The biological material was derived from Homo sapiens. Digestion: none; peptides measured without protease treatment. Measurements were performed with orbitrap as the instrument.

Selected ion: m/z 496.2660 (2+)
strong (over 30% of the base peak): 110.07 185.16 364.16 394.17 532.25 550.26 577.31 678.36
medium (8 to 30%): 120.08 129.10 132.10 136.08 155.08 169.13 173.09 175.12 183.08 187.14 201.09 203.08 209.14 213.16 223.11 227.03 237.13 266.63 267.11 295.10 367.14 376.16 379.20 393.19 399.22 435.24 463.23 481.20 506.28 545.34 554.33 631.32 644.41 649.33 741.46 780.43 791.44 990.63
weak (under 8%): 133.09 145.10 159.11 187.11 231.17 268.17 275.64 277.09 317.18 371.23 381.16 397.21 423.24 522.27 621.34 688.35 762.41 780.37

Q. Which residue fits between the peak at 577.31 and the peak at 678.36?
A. Spacing 101.05 -> threonine (T), residue mass 101.05.

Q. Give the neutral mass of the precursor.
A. The neutral mass is 990.517 Da, from (m/z − 1.00728) × 2.

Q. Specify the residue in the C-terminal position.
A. R = arginine.

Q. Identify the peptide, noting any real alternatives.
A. EALTALMSR (very high)

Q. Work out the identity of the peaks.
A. a2 173.09, y1 175.12, b2-H2O 183.08, b2 201.09, y3-NH3 376.16, y3 393.19, b4-H2O 397.21, y4 506.28, y5 577.31, y6 678.36, y7 791.44

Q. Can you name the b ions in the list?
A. b2.

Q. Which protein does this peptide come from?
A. Actin-related protein 8 (ACTR8, Q9H981), residues 489 to 497.